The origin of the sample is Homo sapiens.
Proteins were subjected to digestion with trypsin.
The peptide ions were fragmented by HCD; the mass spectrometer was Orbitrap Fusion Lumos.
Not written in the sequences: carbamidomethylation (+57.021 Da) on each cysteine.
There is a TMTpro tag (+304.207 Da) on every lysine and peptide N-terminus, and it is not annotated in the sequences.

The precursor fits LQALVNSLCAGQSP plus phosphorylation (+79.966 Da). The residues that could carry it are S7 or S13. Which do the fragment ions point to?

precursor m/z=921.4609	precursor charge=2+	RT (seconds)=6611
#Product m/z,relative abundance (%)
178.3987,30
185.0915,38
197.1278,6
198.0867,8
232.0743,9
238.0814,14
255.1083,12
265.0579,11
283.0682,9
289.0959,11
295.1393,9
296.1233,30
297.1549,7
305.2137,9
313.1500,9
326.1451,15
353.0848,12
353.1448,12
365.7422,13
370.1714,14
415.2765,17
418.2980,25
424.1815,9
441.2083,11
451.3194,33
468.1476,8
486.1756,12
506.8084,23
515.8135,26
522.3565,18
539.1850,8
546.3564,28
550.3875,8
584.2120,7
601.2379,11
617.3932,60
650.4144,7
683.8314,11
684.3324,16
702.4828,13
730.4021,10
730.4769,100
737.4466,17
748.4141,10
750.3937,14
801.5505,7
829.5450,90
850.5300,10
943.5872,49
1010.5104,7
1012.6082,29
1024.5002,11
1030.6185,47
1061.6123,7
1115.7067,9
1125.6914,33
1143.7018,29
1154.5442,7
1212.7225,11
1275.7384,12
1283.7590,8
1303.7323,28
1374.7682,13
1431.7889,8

The modification sits at S13, so the peptide is LQALVNSLCAGQS(ph)P. Putting the modification on S13 matches b_7 at 1030.6185, b_8 at 1143.7018 and b_9 at 1303.7323; putting it on S7 does not.

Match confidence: 99%
Explained peaks: [(283.07, "y_2"), (468.15, "y_4"), (539.19, "y_5"), (418.30, "b_1"), (546.36, "b_2"), (617.39, "b_3"), (730.48, "b_4"), (829.55, "b_5"), (943.59, "b_6"), (1030.62, "b_7"), (1143.70, "b_8"), (1303.73, "b_9"), (1374.77, "b_10"), (1431.79, "b_11"), (185.09, "y_2-H3PO4"), (265.06, "y_2-H2O"), (313.15, "y_3-H3PO4"), (370.17, "y_4-H3PO4"), (441.21, "y_5-H3PO4"), (601.24, "y_6-H3PO4"), (1012.61, "b_7-H2O"), (1125.69, "b_8-H2O"), (702.48, "a_4"), (801.55, "a_5"), (1115.71, "a_8"), (1275.74, "a_9"), (232.07, "int. CA"), (289.10, "int. CAG"), (353.08, "int. GQS(ph)"), (305.21, "intact tag")]